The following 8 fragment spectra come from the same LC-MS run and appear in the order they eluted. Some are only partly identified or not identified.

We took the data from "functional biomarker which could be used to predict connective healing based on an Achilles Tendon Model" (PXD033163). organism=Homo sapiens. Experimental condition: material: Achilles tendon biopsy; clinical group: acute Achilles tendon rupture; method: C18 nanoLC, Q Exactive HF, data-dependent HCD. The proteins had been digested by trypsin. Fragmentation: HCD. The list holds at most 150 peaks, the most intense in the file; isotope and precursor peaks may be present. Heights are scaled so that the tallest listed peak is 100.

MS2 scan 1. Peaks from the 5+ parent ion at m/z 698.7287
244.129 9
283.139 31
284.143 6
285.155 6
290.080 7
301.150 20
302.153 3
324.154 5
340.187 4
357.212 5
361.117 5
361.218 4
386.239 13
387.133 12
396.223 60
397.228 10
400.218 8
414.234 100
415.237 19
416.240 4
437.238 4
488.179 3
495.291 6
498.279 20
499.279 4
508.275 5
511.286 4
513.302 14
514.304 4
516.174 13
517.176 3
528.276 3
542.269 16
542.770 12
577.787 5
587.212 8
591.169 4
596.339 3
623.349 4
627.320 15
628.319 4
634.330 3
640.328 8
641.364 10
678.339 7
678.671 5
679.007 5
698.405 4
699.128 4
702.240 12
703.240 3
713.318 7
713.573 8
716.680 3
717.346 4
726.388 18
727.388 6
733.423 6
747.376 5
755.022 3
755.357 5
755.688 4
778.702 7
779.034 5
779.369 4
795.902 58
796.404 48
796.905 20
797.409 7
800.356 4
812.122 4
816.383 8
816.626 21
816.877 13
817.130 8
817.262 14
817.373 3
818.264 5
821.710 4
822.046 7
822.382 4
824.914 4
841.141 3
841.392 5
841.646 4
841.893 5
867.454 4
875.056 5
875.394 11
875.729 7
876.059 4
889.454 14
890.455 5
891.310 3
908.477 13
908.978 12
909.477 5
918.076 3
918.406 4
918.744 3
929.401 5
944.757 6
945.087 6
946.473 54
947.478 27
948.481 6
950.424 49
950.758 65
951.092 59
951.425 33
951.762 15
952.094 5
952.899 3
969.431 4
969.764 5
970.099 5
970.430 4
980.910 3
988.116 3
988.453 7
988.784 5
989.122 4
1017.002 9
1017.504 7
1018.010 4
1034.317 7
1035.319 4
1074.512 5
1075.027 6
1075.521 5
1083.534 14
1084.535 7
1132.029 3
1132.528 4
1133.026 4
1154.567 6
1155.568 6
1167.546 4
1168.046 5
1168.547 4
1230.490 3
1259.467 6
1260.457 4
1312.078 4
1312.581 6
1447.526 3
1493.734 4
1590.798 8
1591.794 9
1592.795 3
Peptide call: [+57.0215]-AVGDKLPEC[+57.0215]EADDGC[+57.0215]PKPPEIAHGYVEHSVR
Estimated probability: 0.65
Observed mass: 3488.607 Da
Peak annotations: 244.129 -> internal DK, 285.155 -> b(3), 290.080 -> internal EC[+57.0215], 301.150 -> internal GDK, 302.153 -> internal GDK 13C, 324.154 -> internal PPE, 340.187 -> internal LPE, 357.212 -> internal DKL, 361.117 -> internal C[+57.0215]EA, 361.218 -> y(3), 387.133 -> internal PEC[+57.0215], 400.218 -> internal VGDK, 414.234 -> internal GDKL, 415.237 -> internal GDKL 13C, 416.240 -> internal GDKL 13C2, 437.238 -> internal PPEI, 498.279 -> y(4), 499.279 -> y(4) 13C, 508.275 -> internal PPEIA, 516.174 -> internal PEC[+57.0215]E, 517.176 -> internal PEC[+57.0215]E 13C, 528.276 -> b(5), 542.269 -> y(9)^2+, 542.770 -> y(9)^2+ 13C, 577.787 -> y(10)^2+, 587.212 -> internal PEC[+57.0215]EA, 623.349 -> b(6)-H2O, 627.320 -> y(5), 628.319 -> y(5) 13C, 634.330 -> y(11)^2+, 641.364 -> b(6), 678.339 -> y(18)^3+, 678.671 -> y(18)^3+ 13C, 679.007 -> y(18)^3+ 13C2, 702.240 -> internal PEC[+57.0215]EAD, 703.240 -> internal PEC[+57.0215]EAD 13C, 716.680 -> y(19)^3+, 726.388 -> y(6), 727.388 -> y(6) 13C, 747.376 -> y(13)^2+, 755.022 -> y(20)^3+, 755.357 -> y(20)^3+ 13C, 755.688 -> y(20)^3+ 13C2, 778.702 -> y(21)^3+, 779.034 -> y(21)^3+ 13C, 779.369 -> y(21)^3+ 13C2, 795.902 -> y(14)^2+, 796.404 -> y(14)^2+ 13C, 796.905 -> y(14)^2+ 13C2, 797.409 -> y(14)^2+ 13C3, 821.710 -> y(22)^3+, 822.046 -> y(22)^3+ 13C, 822.382 -> y(22)^3+ 13C2, 867.454 -> b(8), 875.056 -> y(23)^3+, 875.394 -> y(23)^3+ 13C, 875.729 -> y(23)^3+ 13C2, 876.059 -> y(23)^3+ 13C3, 889.454 -> y(7), 890.455 -> y(7) 13C, 908.477 -> y(16)^2+, 908.978 -> y(16)^2+ 13C, 909.477 -> y(16)^2+ 13C2, 918.076 -> y(24)^3+, 918.406 -> y(24)^3+ 13C, 918.744 -> y(24)^3+ 13C2, 946.473 -> y(8), 947.478 -> y(8) 13C, 948.481 -> y(8) 13C2, 988.116 -> y(26)^3+, 988.453 -> y(26)^3+ 13C, 988.784 -> y(26)^3+ 13C2, 989.122 -> y(26)^3+ 13C3, 1017.002 -> y(18)^2+, 1017.504 -> y(18)^2+ 13C, 1018.010 -> y(18)^2+ 13C2, 1074.512 -> y(19)^2+, 1083.534 -> y(9), 1084.535 -> y(9) 13C, 1132.029 -> y(20)^2+, 1132.528 -> y(20)^2+ 13C, 1133.026 -> y(20)^2+ 13C2, 1154.567 -> y(10), 1155.568 -> y(10) 13C, 1167.546 -> y(21)^2+, 1168.046 -> y(21)^2+ 13C, 1168.547 -> y(21)^2+ 13C2, 1312.078 -> y(23)^2+, 1312.581 -> y(23)^2+ 13C, 1493.734 -> y(13), 1590.798 -> y(14), 1591.794 -> y(14) 13C, 1592.795 -> y(14) 13C2

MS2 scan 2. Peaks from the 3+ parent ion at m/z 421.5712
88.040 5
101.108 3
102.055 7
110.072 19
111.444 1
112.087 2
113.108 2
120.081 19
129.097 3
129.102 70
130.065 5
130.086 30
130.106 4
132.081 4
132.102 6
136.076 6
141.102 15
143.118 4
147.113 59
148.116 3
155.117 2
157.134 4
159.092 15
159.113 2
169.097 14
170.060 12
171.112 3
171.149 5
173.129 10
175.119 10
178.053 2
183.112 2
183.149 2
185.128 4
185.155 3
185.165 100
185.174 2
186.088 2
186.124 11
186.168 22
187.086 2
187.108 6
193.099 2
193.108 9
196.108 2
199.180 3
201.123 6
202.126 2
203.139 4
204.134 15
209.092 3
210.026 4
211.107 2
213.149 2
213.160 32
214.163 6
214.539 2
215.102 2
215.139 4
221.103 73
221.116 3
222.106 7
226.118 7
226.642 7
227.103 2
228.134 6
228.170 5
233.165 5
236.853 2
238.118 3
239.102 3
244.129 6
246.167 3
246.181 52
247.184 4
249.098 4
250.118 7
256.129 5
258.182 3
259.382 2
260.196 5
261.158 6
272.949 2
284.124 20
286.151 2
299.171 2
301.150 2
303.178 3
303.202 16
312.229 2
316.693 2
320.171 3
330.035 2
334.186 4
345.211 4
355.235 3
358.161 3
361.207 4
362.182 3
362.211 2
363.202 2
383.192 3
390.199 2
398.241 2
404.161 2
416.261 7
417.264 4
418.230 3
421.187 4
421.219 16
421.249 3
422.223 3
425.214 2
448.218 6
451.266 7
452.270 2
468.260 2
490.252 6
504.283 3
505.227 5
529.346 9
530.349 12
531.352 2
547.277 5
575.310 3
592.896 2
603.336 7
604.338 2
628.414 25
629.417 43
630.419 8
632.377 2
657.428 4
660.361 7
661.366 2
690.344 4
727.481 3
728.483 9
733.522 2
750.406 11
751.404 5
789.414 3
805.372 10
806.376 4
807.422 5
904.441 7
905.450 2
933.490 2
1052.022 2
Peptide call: LVDK[+57.0215]FLEDVK
Estimated probability: 0.40
Alternatives: LVDKFLE[+57.0215]DVK (0.15); LVDKFLED[+57.0215]VK (0.10); LVD[+57.0215]KFLEDVK (0.05)
The fragments leave the site open.
Observed mass: 1261.692 Da
Peak annotations for the first candidate: 88.040 -> immonium D, 101.108 -> immonium K, 102.055 -> immonium E, 120.081 -> immonium F, 129.102 -> y(1)-H2O, 130.086 -> y(1)-NH3, 130.106 -> y(1)-H2O 13C, 147.113 -> y(1), 148.116 -> y(1) 13C, 185.165 -> a(2), 213.160 -> b(2), 214.163 -> b(2) 13C, 228.170 -> y(2)-H2O, 246.181 -> y(2), 247.184 -> y(2) 13C, 358.161 -> internal LED, 361.207 -> y(3), 362.211 -> y(3) 13C, 448.218 -> internal DK[+57.0215]F, 468.260 -> y(7)^2+, 490.252 -> y(4), 505.227 -> internal FLED, 575.310 -> y(9)^2+, 603.336 -> y(5), 604.338 -> y(5) 13C, 632.377 -> a(5), 660.361 -> b(5), 661.366 -> b(5) 13C, 750.406 -> y(6), 751.404 -> y(6) 13C

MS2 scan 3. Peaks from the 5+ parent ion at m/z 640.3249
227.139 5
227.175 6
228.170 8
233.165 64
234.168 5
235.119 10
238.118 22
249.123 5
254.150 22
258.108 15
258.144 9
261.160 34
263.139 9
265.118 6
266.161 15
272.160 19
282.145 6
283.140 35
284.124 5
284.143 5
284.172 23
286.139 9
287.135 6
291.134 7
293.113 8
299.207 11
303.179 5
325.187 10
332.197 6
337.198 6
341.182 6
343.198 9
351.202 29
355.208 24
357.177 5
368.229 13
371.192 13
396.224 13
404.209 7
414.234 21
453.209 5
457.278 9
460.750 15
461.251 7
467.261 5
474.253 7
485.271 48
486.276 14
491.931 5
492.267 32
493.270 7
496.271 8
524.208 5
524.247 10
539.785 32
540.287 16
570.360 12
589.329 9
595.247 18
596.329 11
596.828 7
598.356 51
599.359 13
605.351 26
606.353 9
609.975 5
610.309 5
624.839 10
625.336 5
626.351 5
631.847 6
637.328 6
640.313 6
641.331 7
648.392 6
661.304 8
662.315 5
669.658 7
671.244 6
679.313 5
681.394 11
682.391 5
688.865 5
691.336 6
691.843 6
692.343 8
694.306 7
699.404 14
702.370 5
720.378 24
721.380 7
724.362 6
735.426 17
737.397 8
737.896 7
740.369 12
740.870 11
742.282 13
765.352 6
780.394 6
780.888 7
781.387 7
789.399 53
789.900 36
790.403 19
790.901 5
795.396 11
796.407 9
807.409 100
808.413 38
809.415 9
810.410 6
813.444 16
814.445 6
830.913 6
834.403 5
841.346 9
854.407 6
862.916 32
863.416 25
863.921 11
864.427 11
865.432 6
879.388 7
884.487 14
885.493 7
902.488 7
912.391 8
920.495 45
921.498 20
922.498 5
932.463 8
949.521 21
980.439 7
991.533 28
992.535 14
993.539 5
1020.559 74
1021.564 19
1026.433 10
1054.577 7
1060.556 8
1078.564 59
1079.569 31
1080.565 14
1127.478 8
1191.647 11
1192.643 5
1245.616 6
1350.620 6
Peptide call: KVADALTNAVAH[+57.0215]VDDM[+15.9949]PNALSALSDLHAHK
Estimated probability: 0.70
Observed mass: 3196.588 Da
Peak annotations: 228.170 -> b(2), 254.150 -> internal ALS-H2O, 258.108 -> internal ADA, 266.161 -> y(2)-H2O, 272.160 -> internal ALS, 283.140 -> internal PNA, 284.143 -> internal PNA 13C, 284.172 -> y(2), 286.139 -> internal VAD, 287.135 -> internal TNA, 299.207 -> b(3), 303.179 -> y(5)^2+, 337.198 -> y(3)-H2O, 343.198 -> internal ALSA, 355.208 -> y(3), 357.177 -> internal VADA, 371.192 -> internal ADAL, 396.224 -> b(4)-H2O, 404.209 -> y(7)^2+, 414.234 -> b(4), 453.209 -> internal SDLH, 457.278 -> a(5), 460.750 -> y(8)^2+, 461.251 -> y(8)^2+ 13C, 467.261 -> b(5)-H2O, 474.253 -> y(4)-H2O, 485.271 -> b(5), 486.276 -> b(5) 13C, 491.931 -> y(14)^3+, 492.267 -> y(4), 493.270 -> y(4) 13C, 496.271 -> y(9)^2+, 524.208 -> internal H[+57.0215]VDD, 539.785 -> y(10)^2+, 540.287 -> y(10)^2+ 13C, 570.360 -> a(6), 596.329 -> y(11)^2+, 596.828 -> y(11)^2+ 13C, 598.356 -> b(6), 599.359 -> b(6) 13C, 605.351 -> y(5), 606.353 -> y(5) 13C, 624.839 -> b(12)^2+, 625.336 -> b(12)^2+ 13C, 631.847 -> y(12)^2+, 669.658 -> b(19)^3+, 681.394 -> b(7)-H2O, 688.865 -> y(13)^2+, 699.404 -> b(7), 702.370 -> y(6)-H2O, 720.378 -> y(6), 721.380 -> y(6) 13C, 737.397 -> y(14)^2+, 737.896 -> y(14)^2+ 13C, 780.394 -> b(15)-H2O^2+, 780.888 -> b(15)-NH3^2+, 781.387 -> b(15)-NH3^2+ 13C, 789.399 -> b(15)^2+, 789.900 -> b(15)^2+ 13C, 790.403 -> b(15)^2+ 13C2, 790.901 -> b(15)^2+ 13C3, 807.409 -> y(7), 808.413 -> y(7) 13C, 809.415 -> y(7) 13C2, 813.444 -> b(8), 814.445 -> b(8) 13C, 854.407 -> b(16)-NH3^2+, 862.916 -> b(16)^2+, 863.416 -> b(16)^2+ 13C, 863.921 -> b(16)^2+ 13C2, 864.427 -> b(16)^2+ 13C3, 884.487 -> b(9), 885.493 -> b(9) 13C, 902.488 -> y(8)-H2O, 920.495 -> y(8), 921.498 -> y(8) 13C, 922.498 -> y(8) 13C2, 991.533 -> y(9), 992.535 -> y(9) 13C, 993.539 -> y(9) 13C2, 1060.556 -> y(10)-H2O, 1078.564 -> y(10), 1079.569 -> y(10) 13C, 1080.565 -> y(10) 13C2, 1191.647 -> y(11), 1192.643 -> y(11) 13C

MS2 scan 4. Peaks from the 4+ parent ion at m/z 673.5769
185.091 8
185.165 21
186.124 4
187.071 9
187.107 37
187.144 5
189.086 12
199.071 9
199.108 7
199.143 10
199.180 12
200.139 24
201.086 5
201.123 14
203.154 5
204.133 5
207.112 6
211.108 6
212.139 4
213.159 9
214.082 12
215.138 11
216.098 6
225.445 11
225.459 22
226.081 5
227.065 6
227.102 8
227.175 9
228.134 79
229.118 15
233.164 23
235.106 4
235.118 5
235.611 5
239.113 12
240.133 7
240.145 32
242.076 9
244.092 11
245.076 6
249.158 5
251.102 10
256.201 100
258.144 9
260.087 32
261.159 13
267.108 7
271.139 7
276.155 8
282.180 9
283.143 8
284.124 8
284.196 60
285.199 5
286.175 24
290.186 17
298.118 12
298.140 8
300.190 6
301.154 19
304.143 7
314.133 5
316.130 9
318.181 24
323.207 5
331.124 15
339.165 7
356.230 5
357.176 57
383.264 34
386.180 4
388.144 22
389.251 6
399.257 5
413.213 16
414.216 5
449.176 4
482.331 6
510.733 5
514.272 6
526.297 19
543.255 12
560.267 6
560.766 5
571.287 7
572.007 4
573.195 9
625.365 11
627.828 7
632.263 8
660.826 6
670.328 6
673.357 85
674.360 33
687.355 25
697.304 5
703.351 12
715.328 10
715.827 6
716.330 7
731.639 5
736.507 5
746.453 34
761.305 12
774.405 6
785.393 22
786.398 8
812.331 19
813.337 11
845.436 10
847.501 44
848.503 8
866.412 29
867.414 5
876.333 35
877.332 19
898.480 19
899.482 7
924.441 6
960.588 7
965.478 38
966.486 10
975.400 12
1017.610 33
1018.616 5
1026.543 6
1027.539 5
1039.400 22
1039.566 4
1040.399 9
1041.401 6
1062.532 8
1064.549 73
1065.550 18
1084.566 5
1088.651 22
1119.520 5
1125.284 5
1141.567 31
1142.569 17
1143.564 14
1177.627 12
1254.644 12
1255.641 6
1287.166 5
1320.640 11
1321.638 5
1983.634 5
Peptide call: RM[+15.9949]PC[+57.0215]AEDYLSVVLN[+0.9840]QLC[+57.0215]VLHEK
Estimated probability: 0.95
Calculated monoisotopic mass: 2690.2866 Da
Precursor mass error: -3.0 ppm
Intensity explained: 22%
Protein match: Albumin (ALB, P02768)
Observed mass: 2690.278 Da
Peak annotations: 207.112 -> y(3)^2+, 240.145 -> b(2)-CH4SO, 258.144 -> y(2)-H2O, 276.155 -> y(2), 304.143 -> b(2), 413.213 -> y(3), 414.216 -> y(3) 13C, 526.297 -> y(4), 571.287 -> y(9)^2+, 625.365 -> y(5), 627.828 -> y(10)^2+, 632.263 -> b(5), 687.355 -> y(17)^3+, 697.304 -> b(6)-CH4SO, 761.305 -> b(6), 785.393 -> y(6), 786.398 -> y(6) 13C, 812.331 -> b(7)-CH4SO, 813.337 -> b(7)-CH4SO 13C, 876.333 -> b(7), 877.332 -> b(7) 13C, 898.480 -> y(7), 899.482 -> y(7) 13C, 975.400 -> b(8)-CH4SO, 1026.543 -> y(8), 1027.539 -> y(8) 13C, 1039.400 -> b(8), 1040.399 -> b(8) 13C, 1041.401 -> b(8) 13C2, 1141.567 -> y(9), 1142.569 -> y(9) 13C, 1143.564 -> y(9) 13C2, 1254.644 -> y(10), 1255.641 -> y(10) 13C

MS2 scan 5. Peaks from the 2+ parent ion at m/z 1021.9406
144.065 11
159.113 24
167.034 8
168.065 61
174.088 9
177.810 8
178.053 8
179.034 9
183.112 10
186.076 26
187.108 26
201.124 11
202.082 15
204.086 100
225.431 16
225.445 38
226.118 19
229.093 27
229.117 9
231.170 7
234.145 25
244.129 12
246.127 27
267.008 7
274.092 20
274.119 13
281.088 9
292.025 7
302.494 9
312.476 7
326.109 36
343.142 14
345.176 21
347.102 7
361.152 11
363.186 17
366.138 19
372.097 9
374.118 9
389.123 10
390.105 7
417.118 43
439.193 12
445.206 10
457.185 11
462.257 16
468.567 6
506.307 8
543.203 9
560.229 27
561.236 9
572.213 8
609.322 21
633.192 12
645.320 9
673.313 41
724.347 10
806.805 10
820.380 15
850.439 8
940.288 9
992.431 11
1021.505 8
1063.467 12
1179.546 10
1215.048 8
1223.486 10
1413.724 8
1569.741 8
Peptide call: NSDKDIFGDAC[+57.0215]DNC[+57.0215]LSVL
Estimated probability: 0.99
Calculated monoisotopic mass: 2041.8721 Da
Precursor mass error: -2.7 ppm
Intensity explained: 18%
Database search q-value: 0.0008
Protein match: Thrombospondin-4 (THBS4, P35443)
Observed mass: 2041.867 Da
Specificity: one end was not made by the enzyme
Peak annotations: 174.088 -> a(2), 202.082 -> b(2), 231.170 -> y(2), 445.206 -> b(4), 543.203 -> b(5)-NH3, 560.229 -> b(5), 561.236 -> b(5) 13C, 645.320 -> a(6), 673.313 -> b(6), 806.805 -> b(14)^2+, 820.380 -> b(7), 992.431 -> b(9), 1063.467 -> b(10), 1223.486 -> b(11)

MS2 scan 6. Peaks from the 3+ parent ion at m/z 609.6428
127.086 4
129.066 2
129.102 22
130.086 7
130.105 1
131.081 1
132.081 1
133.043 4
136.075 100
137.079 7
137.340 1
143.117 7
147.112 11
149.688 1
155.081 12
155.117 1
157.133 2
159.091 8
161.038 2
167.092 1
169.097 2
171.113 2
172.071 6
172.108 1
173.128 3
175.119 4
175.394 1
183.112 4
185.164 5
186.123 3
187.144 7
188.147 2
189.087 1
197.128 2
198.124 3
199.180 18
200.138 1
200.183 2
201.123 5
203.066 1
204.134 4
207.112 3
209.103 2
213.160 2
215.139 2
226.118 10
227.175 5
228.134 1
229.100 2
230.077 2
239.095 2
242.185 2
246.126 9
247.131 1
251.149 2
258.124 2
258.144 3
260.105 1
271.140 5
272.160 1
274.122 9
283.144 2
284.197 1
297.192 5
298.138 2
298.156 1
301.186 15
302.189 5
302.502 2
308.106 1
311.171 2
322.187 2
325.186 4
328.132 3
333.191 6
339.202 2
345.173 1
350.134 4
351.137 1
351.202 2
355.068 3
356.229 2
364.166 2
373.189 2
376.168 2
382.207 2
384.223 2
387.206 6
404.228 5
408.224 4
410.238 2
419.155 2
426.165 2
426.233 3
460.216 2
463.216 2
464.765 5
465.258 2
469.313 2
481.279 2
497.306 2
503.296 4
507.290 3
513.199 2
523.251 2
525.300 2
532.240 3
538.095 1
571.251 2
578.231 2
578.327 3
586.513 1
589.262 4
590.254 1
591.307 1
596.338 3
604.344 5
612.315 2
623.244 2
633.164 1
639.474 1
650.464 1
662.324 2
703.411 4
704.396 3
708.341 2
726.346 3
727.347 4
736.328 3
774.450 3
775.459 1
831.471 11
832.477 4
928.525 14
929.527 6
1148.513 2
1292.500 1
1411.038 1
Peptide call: C[+57.0215]LISDFYPGAVTVAWK
Estimated probability: 0.99
Calculated monoisotopic mass: 1825.9073 Da
Precursor mass error: -0.4 ppm
Intensity explained: 64%
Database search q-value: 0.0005
Observed mass: 1825.907 Da
Specificity: one end was not made by the enzyme
Peak annotations: 127.086 -> internal PG-CO, 129.066 -> internal GA, 129.102 -> y(1)-H2O, 130.086 -> y(1)-NH3, 130.105 -> y(1)-H2O 13C, 133.043 -> a(1), 136.075 -> immonium Y, 137.079 -> immonium Y 13C, 143.117 -> internal AV-CO, 147.112 -> y(1), 155.081 -> internal PG, 159.091 -> immonium W, 171.113 -> internal AV, 173.128 -> internal IS-CO, 183.112 -> internal IS-H2O, 199.180 -> internal LI-CO, 200.183 -> internal LI-CO 13C, 201.123 -> internal IS, 203.066 -> internal SD, 226.118 -> internal PGA, 227.175 -> internal LI, 228.134 -> internal GAV, 246.126 -> a(2), 247.131 -> a(2) 13C, 258.124 -> internal AW, 272.160 -> internal AVT, 274.122 -> b(2), 325.186 -> internal PGAV, 333.191 -> y(2), 350.134 -> internal SDF, 351.137 -> internal SDF 13C, 387.206 -> b(3), 404.228 -> y(3), 426.165 -> internal DFY, 426.233 -> internal PGAVT, 463.216 -> internal ISDF, 464.765 -> y(9)^2+, 503.296 -> y(4), 513.199 -> internal SDFY, 525.300 -> internal PGAVTV, 571.251 -> b(5)-H2O, 589.262 -> b(5), 604.344 -> y(5), 703.411 -> y(6), 708.341 -> a(6), 736.328 -> b(6), 774.450 -> y(7), 775.459 -> y(7) 13C, 831.471 -> y(8), 832.477 -> y(8) 13C, 928.525 -> y(9), 929.527 -> y(9) 13C

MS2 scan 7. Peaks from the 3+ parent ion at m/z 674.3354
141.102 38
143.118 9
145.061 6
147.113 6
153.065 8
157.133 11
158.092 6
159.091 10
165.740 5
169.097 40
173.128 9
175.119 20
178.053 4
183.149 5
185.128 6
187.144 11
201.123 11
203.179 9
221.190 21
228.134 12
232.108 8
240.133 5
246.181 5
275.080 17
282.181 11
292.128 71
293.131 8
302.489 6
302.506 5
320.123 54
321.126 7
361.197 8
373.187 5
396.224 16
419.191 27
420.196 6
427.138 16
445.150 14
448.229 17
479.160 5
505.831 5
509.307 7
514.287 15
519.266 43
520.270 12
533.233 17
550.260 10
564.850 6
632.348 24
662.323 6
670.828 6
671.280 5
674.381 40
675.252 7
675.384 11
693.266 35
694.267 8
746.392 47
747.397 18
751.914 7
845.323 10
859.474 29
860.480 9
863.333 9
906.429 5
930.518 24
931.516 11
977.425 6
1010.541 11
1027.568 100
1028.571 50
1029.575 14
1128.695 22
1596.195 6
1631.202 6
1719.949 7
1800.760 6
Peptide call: [+57.0215]-DFVNC[+57.0215]STLPALNLASWR
Estimated probability: 0.70
Observed mass: 2019.984 Da
Peak annotations: 141.102 -> internal PA-CO, 145.061 -> a(1), 157.133 -> internal AL-CO, 158.092 -> y(1)-NH3, 159.091 -> immonium W, 169.097 -> internal PA, 175.119 -> y(1), 185.128 -> internal AL, 228.134 -> internal LN, 275.080 -> internal NC[+57.0215], 282.181 -> internal LPA, 292.128 -> a(2), 293.131 -> a(2) 13C, 320.123 -> b(2), 321.126 -> b(2) 13C, 361.197 -> y(2), 396.224 -> internal PALN, 419.191 -> b(3), 420.196 -> b(3) 13C, 448.229 -> y(3), 509.307 -> internal PALNL, 514.287 -> y(9)^2+, 519.266 -> y(4), 520.270 -> y(4) 13C, 533.233 -> b(4), 632.348 -> y(5), 693.266 -> b(5), 694.267 -> b(5) 13C, 746.392 -> y(6), 747.397 -> y(6) 13C, 859.474 -> y(7), 860.480 -> y(7) 13C, 863.333 -> b(7)-H2O, 930.518 -> y(8), 931.516 -> y(8) 13C, 1010.541 -> y(9)-NH3, 1027.568 -> y(9), 1028.571 -> y(9) 13C, 1029.575 -> y(9) 13C2

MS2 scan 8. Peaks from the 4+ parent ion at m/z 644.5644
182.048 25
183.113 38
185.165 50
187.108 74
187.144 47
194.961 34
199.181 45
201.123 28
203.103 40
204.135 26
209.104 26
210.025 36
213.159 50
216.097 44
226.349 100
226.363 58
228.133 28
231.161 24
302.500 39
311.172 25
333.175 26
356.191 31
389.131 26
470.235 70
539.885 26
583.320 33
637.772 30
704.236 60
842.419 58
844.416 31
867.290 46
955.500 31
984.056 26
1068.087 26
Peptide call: MPC[+57.0215]AEDYLSVVLNQLC[+57.0215]VLHE[+57.0215]K
Estimated probability: 0.20
Alternatives: MPC[+57.0215]AEDYLSVVLNQLC[+57.0215]VLH[+57.0215]EK (0.10); MPC[+57.0215]AEDYLSVVLNQLC[+57.0215]VLHEK[+57.0215] (0.10)
The fragments leave the site open.
Observed mass: 2574.228 Da
Peak annotations for the first candidate: 228.133 -> y(5)^3+, 333.175 -> y(2), 356.191 -> internal LNQ, 389.131 -> b(3), 470.235 -> y(3), 583.320 -> y(4), 704.236 -> b(6), 842.419 -> y(6), 867.290 -> b(7), 955.500 -> y(7)